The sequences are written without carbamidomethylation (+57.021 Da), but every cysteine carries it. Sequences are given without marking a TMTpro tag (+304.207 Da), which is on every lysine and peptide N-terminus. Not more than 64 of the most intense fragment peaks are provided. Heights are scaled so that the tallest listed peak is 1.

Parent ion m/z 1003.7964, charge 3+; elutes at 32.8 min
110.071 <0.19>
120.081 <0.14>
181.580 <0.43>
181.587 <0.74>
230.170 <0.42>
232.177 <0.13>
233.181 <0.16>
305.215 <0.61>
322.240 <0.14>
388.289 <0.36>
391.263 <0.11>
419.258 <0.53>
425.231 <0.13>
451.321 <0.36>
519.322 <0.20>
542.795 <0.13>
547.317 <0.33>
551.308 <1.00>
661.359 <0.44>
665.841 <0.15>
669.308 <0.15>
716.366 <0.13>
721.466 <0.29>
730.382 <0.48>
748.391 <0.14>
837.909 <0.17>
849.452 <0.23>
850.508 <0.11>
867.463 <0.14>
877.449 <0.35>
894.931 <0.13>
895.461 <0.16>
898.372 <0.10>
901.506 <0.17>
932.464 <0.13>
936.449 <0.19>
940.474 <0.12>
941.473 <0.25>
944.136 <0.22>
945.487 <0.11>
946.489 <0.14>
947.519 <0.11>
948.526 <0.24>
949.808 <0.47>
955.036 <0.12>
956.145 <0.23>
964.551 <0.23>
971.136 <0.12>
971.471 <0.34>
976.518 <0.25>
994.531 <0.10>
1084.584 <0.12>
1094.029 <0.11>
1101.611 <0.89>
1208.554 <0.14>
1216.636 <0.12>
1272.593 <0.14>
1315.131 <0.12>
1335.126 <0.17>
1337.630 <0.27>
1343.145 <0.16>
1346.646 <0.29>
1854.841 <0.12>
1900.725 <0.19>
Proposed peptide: NQNS(ph)FVM(ox)NNETNDHNENRK, likely; or NQNSFVM(ox)NNET(ph)NDHNENRK, unlikely
Same sequence; the site is what is uncertain.
Observed mass: 3008.367 Da
Matched peaks (first sequence): imm(H) at 110.071 | imm(F) at 120.081 | intact tag at 305.215 | a1 at 391.263 | b1 at 419.258 | y1 at 451.321 | a2 at 519.322 | y6-NH3++ at 542.795 | b2 at 547.317 | y6++ at 551.308 | b3 at 661.359 | y8++ at 665.841 | y9++ at 716.366 | y3 at 721.466 | b4-H3PO4 at 730.382 | y11++ at 837.909 | y4 at 850.508 | b5-H3PO4 at 877.449 | y12++ at 894.931 | y5-NH3 at 947.519 | y5 at 964.551 | prec-H3PO4+++ at 971.136 | prec-H3PO4+++ iso1 at 971.471 | b6-H3PO4 at 976.518 | y6-NH3 at 1084.584 | y6 at 1101.611 | y7 at 1216.636

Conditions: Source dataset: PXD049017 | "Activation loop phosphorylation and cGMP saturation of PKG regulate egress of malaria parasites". The sample under study is from Plasmodium falciparum 3D7. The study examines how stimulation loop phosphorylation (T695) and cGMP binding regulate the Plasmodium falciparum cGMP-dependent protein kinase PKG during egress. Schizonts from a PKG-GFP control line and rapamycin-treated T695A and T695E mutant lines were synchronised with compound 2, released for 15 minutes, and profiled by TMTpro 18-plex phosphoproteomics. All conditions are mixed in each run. Sample conditions: strain: 3D7; material: schizonts; treatment: compound 2 for 2 h then washout for 15 min; extract: phosphopeptides (SMOAC TiO2 and Fe-NTA), high pH reversed-phase fraction; tmt mix: PKG-GFP control, pkg T695A and pkg T695E lines (rapamycin treated), 3 biological x 2 technical replicates; fraction: 4. Cleaved with trypsin. Instrument: Orbitrap Eclipse, HCD.